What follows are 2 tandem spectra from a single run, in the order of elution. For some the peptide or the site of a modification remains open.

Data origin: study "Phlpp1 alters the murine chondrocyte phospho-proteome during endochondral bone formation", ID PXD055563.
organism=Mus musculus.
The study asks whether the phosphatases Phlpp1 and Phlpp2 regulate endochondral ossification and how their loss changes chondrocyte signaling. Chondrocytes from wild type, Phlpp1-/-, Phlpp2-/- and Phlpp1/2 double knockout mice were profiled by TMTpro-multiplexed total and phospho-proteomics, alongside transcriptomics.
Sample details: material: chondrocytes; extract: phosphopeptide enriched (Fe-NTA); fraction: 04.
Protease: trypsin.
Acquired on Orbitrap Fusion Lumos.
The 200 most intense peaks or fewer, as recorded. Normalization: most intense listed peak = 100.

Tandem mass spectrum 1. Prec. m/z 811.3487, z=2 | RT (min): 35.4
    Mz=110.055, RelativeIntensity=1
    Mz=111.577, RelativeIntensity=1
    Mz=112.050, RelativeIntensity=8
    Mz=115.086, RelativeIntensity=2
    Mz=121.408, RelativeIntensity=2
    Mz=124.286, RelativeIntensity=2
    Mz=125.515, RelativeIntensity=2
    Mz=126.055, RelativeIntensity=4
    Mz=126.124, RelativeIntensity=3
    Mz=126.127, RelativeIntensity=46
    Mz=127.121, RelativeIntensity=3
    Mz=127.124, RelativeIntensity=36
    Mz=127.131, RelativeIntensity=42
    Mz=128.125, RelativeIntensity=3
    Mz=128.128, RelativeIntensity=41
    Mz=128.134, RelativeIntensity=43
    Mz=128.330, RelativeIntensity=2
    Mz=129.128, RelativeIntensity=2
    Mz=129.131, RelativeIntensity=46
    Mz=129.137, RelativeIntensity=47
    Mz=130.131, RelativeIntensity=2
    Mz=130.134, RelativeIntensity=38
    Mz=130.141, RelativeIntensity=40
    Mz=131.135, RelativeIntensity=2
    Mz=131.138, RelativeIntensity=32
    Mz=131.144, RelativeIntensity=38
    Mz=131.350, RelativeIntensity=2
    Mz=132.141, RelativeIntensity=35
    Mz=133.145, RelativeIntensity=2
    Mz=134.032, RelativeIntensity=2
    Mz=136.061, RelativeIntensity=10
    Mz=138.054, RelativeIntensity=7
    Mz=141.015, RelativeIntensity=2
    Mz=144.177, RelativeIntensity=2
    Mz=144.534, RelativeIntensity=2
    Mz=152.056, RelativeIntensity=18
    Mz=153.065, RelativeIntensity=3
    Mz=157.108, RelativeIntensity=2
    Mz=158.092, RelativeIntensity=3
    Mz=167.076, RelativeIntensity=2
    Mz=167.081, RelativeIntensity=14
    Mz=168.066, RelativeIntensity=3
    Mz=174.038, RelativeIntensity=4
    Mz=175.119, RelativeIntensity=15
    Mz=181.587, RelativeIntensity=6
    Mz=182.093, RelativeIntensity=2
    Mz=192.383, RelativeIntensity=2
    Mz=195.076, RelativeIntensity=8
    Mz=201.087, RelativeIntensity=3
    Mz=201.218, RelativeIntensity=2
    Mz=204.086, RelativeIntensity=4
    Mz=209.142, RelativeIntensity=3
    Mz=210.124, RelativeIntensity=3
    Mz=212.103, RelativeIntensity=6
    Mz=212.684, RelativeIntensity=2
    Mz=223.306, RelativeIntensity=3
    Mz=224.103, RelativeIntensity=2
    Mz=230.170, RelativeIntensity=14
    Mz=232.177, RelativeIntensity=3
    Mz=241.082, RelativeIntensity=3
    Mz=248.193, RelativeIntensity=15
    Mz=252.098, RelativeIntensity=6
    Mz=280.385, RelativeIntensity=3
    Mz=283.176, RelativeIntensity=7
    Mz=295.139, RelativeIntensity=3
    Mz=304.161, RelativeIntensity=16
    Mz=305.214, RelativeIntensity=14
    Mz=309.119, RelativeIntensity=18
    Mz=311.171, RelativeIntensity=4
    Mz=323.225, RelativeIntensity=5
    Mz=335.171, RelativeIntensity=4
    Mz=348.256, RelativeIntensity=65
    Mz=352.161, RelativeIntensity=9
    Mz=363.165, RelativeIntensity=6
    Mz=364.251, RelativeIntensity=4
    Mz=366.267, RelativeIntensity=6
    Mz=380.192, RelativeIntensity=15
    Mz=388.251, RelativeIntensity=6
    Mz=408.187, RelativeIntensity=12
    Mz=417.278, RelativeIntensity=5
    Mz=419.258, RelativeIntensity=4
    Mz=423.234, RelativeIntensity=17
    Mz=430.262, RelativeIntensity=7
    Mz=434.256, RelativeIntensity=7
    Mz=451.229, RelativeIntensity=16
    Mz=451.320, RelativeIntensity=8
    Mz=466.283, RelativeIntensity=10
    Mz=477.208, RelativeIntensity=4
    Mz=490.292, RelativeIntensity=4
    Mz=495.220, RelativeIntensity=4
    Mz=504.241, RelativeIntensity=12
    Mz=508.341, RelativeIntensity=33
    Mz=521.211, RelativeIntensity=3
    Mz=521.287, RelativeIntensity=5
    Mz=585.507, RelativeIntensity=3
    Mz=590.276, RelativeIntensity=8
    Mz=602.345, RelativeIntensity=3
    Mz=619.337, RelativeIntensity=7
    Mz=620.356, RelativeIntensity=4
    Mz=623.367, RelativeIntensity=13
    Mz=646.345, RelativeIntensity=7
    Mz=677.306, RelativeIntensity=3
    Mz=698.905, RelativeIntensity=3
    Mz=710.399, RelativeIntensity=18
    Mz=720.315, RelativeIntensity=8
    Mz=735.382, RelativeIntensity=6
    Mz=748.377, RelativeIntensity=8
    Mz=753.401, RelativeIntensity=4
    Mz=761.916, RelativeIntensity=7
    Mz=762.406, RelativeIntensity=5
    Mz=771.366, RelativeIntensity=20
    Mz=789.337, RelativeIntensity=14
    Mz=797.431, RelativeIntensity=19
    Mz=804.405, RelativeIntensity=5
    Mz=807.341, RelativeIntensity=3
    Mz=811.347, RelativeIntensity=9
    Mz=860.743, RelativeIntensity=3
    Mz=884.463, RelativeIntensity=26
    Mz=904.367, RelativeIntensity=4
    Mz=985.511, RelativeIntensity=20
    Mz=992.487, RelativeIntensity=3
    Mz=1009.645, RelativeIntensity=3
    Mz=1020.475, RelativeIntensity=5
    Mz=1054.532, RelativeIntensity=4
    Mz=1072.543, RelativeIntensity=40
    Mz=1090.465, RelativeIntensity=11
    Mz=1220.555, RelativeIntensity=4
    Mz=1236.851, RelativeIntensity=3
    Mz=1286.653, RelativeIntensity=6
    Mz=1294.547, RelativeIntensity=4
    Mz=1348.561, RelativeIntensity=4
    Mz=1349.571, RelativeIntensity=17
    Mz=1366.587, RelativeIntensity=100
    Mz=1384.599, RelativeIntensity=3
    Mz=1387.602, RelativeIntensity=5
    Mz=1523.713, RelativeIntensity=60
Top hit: (+304.21)-ESVDS(+79.97)SEAEER (strong, 90%)
Molecular formula: C55[13C]7H102N15[15N]2O31P | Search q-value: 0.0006 | Neutral mass: 1620.683 Da
Peak identities: tag reporter (126.124) | tag reporter (126.127) | tag reporter (127.121) | tag reporter (127.124) | tag reporter (127.131) | tag reporter (128.125) | tag reporter (128.128) | tag reporter (128.134) | tag reporter (129.128) | tag reporter (129.131) | tag reporter (129.137) | tag reporter (130.131) | tag reporter (130.134) | tag reporter (130.141) | tag reporter (131.135) | tag reporter (131.138) | tag reporter (131.144) | tag reporter (132.141) | tag reporter (133.145) | y1-H2O (157.108) | y1-NH3 (158.092) | y1 (175.119) | y2 (304.161) | tag ion (305.214) | b1 (434.256) | y4 (504.241) | b2 (521.287) | b3-H2O (602.345) | b3 (620.356) | y6 (720.315) | b4 (735.382) | y7-H3PO4 (789.337) | b5-H3PO4 (804.405) | prec++ (811.347) | y8-H3PO4 (904.367) | b7-H3PO4 (1020.475) | y10-H3PO4 (1090.465) | b9-H3PO4 (1220.555)

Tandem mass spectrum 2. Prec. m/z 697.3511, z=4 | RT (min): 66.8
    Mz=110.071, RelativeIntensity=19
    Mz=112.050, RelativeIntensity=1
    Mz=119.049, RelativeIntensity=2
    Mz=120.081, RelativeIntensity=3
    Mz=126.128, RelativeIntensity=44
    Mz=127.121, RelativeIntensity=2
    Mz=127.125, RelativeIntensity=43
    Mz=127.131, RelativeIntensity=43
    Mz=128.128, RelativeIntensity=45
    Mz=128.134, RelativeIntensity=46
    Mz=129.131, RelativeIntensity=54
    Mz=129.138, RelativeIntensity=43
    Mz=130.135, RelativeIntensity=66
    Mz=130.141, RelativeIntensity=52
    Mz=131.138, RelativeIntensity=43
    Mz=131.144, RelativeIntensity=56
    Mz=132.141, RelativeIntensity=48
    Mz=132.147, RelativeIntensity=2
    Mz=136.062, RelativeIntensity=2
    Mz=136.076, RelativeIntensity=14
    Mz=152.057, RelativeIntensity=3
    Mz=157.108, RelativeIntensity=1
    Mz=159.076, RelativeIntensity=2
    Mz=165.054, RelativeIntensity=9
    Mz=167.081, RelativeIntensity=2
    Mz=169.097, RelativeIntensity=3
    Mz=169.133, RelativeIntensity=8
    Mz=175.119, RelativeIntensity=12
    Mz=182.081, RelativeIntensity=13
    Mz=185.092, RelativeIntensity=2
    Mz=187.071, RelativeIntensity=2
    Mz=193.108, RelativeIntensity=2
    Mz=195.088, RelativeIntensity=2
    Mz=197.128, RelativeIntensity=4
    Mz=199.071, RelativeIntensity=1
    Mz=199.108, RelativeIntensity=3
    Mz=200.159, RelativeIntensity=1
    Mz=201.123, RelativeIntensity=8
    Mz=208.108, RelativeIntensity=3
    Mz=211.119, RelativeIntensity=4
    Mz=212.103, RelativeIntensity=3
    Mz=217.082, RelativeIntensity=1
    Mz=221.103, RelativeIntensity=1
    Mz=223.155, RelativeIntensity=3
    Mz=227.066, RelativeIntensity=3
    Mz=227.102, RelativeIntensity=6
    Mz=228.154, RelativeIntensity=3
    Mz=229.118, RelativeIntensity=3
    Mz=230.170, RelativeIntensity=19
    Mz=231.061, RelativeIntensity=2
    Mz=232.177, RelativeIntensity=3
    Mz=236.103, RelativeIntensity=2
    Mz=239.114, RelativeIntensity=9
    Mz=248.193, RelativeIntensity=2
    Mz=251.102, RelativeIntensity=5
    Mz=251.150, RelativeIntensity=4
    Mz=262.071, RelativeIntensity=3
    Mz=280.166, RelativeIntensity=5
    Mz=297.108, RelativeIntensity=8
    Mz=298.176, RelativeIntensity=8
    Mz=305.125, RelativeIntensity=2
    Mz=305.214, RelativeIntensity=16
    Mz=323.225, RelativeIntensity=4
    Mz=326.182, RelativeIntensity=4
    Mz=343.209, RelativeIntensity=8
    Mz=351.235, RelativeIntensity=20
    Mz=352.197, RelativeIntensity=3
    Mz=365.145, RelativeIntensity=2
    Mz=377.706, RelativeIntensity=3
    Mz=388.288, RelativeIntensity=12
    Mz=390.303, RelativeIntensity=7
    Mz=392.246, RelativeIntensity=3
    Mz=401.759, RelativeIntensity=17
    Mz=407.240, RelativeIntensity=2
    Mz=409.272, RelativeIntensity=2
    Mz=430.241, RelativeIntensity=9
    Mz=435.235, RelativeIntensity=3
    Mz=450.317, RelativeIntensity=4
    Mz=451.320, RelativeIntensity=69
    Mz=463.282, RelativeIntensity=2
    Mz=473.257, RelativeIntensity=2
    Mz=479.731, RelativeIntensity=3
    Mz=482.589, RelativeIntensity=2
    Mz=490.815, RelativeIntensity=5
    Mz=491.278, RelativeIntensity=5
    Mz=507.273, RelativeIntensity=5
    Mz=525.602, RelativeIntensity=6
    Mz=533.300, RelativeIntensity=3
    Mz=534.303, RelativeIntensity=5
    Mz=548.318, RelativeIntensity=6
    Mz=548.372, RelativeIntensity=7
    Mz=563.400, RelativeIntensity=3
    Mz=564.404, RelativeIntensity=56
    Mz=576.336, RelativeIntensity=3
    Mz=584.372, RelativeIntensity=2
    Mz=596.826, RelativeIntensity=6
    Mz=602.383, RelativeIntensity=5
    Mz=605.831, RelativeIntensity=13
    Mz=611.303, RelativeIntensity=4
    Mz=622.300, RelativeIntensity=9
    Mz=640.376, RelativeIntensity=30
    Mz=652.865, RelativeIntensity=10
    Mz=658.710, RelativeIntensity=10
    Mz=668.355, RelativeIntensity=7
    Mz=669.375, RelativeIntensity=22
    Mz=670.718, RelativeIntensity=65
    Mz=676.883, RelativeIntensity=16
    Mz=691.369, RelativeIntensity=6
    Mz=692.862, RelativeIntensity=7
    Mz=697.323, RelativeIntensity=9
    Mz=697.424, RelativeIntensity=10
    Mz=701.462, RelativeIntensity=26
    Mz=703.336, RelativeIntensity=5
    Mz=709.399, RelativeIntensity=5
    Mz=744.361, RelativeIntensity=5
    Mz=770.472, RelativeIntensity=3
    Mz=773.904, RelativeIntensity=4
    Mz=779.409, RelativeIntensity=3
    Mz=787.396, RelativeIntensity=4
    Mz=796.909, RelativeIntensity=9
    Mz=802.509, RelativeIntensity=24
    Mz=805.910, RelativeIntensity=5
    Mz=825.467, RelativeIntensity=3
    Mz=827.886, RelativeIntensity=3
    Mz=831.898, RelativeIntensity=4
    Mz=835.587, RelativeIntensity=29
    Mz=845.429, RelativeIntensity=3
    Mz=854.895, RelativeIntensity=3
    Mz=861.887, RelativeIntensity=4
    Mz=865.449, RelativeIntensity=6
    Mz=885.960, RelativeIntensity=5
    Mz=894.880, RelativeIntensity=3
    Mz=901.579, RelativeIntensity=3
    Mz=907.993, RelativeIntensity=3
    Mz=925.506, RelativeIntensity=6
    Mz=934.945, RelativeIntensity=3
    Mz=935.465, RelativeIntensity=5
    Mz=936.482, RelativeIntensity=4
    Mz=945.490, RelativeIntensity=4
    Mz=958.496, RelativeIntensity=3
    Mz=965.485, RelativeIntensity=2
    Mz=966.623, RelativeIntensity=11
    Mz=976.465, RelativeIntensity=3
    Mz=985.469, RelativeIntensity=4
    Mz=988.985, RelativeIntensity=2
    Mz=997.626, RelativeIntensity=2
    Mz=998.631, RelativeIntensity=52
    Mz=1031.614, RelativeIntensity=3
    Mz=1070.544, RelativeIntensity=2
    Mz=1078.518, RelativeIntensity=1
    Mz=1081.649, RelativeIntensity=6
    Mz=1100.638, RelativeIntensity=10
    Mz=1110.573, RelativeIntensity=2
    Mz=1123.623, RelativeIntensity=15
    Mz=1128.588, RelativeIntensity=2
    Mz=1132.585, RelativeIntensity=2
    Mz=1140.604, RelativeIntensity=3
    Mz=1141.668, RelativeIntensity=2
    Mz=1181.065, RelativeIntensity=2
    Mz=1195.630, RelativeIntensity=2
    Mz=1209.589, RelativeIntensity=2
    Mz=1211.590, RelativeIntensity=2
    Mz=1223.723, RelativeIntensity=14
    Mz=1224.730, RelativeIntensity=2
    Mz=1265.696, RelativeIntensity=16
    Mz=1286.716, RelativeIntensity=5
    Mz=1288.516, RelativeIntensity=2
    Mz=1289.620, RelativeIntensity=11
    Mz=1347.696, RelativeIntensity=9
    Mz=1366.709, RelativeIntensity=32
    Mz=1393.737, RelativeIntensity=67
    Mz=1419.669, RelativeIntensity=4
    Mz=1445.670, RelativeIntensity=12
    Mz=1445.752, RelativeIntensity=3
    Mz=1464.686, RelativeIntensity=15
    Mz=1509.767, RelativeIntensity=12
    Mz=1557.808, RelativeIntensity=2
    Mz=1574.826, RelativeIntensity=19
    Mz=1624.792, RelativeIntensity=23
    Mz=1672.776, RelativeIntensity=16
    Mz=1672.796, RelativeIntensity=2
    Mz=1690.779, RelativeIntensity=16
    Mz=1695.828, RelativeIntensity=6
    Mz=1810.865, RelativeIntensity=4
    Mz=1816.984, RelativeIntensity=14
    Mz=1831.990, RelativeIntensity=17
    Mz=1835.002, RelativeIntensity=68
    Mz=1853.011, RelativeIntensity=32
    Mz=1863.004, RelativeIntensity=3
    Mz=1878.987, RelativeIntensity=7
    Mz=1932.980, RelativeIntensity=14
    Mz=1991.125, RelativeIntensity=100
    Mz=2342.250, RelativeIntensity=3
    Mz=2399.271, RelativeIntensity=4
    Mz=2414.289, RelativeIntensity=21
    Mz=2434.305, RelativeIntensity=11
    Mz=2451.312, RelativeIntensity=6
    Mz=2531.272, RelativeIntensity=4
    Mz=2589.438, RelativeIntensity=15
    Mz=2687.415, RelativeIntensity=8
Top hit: (+304.21)-SDDS(+79.97)K(+304.21)SSS(+79.97)PEPVTHLK(+304.21) (weak, 50%); alternatively (+304.21)-SDDSK(+304.21)S(+79.97)SS(+79.97)PEPVTHLK(+304.21) (very weak, 20%); alternatively (+304.21)-SDDS(+79.97)K(+304.21)SS(+79.97)SPEPVTHLK(+304.21) (very weak, 15%); alternatively (+304.21)-SDDSK(+304.21)S(+79.97)S(+79.97)SPEPVTHLK(+304.21) (very weak, 10%)
These differ only in where the modification sits.
Neutral mass: 2785.375 Da
Peak identities, taking the likeliest candidate: immonium H (110.071) | tag reporter (126.128) | tag reporter (127.121) | tag reporter (127.125) | tag reporter (127.131) | tag reporter (128.128) | tag reporter (128.134) | tag reporter (129.131) | tag reporter (129.138) | tag reporter (130.135) | tag reporter (130.141) | tag reporter (131.138) | tag reporter (131.144) | tag reporter (132.141) | tag reporter (132.147) | internal-PVT-H2O (280.166) | internal-PVT (298.176) | tag ion (305.214) | y3++ (351.235) | internal-THL (352.197) | b1 (392.246) | y4++ (401.759) | internal-PVTH (435.235) | y1 (451.320) | y6-H2O++ (490.815) | b2 (507.273) | internal-PVTHL (548.318) | y2 (564.404) | b6-H3PO4++ (605.831) | b5++ (611.303) | b3 (622.300) | y3 (701.462) | y4 (802.509) | b10++ (894.880) | y5 (901.579) | y6 (998.631) | b5-H3PO4 (1123.623) | b8-H3PO4 (1464.686) | b10-H3PO4 (1690.779)